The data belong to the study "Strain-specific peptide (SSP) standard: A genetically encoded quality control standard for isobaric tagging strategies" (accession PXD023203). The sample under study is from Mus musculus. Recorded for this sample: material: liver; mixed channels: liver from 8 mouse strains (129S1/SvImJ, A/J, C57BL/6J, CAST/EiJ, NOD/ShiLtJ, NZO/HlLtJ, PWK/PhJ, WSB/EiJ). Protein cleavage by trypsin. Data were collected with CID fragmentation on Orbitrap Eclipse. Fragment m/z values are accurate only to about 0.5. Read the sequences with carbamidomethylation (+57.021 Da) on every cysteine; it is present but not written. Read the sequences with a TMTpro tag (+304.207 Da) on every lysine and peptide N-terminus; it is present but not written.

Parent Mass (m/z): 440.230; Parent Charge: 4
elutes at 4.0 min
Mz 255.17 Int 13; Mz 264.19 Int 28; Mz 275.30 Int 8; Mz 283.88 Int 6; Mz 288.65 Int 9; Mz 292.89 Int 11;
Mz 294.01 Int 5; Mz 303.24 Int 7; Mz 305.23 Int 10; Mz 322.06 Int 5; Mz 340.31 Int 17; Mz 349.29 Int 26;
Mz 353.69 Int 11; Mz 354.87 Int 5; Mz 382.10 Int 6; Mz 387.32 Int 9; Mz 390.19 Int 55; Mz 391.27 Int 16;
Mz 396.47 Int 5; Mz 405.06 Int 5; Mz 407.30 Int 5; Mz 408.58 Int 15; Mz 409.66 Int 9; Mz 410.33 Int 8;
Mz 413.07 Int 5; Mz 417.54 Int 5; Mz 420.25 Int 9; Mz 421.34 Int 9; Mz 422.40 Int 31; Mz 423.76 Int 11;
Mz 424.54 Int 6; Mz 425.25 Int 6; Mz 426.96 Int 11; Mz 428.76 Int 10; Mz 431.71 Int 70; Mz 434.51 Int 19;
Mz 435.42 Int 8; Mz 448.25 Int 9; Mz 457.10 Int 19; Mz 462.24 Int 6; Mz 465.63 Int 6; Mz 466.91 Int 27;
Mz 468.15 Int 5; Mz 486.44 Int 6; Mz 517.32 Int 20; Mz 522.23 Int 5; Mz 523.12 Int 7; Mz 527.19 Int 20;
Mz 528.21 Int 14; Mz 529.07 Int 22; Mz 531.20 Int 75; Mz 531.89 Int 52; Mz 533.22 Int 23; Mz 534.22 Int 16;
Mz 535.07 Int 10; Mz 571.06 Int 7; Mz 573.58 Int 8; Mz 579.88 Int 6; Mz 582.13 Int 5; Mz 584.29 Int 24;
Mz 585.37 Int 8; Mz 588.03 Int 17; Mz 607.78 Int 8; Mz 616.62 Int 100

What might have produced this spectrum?
1) DRNQNELGHSQR (99%)

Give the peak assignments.
303.24: y2
349.29: y6^2+
390.19: y3
391.27: y3 13C
420.25: b1
466.91: b5^2+
527.19: y4
531.20: b6^2+
584.29: y5
585.37: y5 13C
588.03: b7^2+
616.62: b8^2+

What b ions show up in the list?
b1, b5, b6, b7 and b8.

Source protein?
Sideroflexin-2 (Sfxn2, Q925N2), residues 208 to 219.